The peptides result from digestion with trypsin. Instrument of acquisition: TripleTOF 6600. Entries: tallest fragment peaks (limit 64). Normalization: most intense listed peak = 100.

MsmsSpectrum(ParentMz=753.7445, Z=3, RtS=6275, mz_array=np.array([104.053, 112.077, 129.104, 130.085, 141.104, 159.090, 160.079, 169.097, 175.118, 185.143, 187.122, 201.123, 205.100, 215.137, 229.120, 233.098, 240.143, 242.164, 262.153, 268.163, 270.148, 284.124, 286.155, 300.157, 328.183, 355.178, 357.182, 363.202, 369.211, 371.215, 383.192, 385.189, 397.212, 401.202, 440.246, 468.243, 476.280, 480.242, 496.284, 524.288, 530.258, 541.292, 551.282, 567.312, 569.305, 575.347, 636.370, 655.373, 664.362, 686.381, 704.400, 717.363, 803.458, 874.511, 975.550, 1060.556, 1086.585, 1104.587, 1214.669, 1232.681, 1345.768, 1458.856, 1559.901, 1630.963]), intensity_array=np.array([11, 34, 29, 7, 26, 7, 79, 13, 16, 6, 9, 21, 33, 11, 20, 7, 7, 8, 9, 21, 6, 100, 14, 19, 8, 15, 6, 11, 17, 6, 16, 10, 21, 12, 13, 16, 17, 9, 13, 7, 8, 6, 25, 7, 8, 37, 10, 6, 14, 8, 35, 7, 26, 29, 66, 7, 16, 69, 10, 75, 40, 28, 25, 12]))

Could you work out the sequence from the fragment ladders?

A neutral mass of 2258.212 Da follows from the precursor at m/z 753.7445 with charge 3+.

y ladder as read from the C-terminus, with water plus a proton (19.018) as the base:
y1 175.118: +156.100 = R
y2 262.153: +87.035 = S
y3 363.202: +101.049 = T
y4 476.280: +113.078 = L/I
y5 575.347: +99.067 = V
y6 704.400: +129.053 = E
y7 803.458: +99.058 = V
y8 874.511: +71.053 = A
y9 975.550: +101.039 = T
y10 1104.587: +129.037 = E
y11 1232.681: +128.094 = K
y12 1345.768: +113.087 = L/I
y13 1458.856: +113.088 = L/I
y14 1559.901: +101.045 = T
Gap from the last y ion to MH+: 699.32 = a stretch that the mass alone does not identify

Reading, N- to C-terminus: (699.32 Da)TLLKETAVEVLTSR (unresolved stretches are given as masses). L is written for L/I.

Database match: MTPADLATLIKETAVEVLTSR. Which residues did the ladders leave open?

699.32: MTPADLA, 699.326 by calculation
Whole peptide: calculated 2258.219 Da, measured 2258.212.

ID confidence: near certain
Fragment annotation: y1 at 175.118 | y2 at 262.153 | y3 at 363.202 | y4 at 476.280 | y5 at 575.347 | y6 at 704.400 | y7 at 803.458 | y8 at 874.511 | y9 at 975.550 | y10 at 1104.587 | y11 at 1232.681 | y12 at 1345.768 | y13 at 1458.856 | y14 at 1559.901 | y15 at 1630.963 | b2 at 233.098 | y6-H2O at 686.381 | y10-H2O at 1086.585 | y11-H2O at 1214.669 | a2 at 205.100 | internal PA-CO at 141.104 | internal PA at 169.097 | internal DL-CO at 201.123 | internal DL at 229.120 | internal PAD at 284.124 | internal ADL at 300.157 | internal PADL at 397.212 | internal DLAT at 401.202 | internal PADLA at 468.243 | Imm-M at 104.053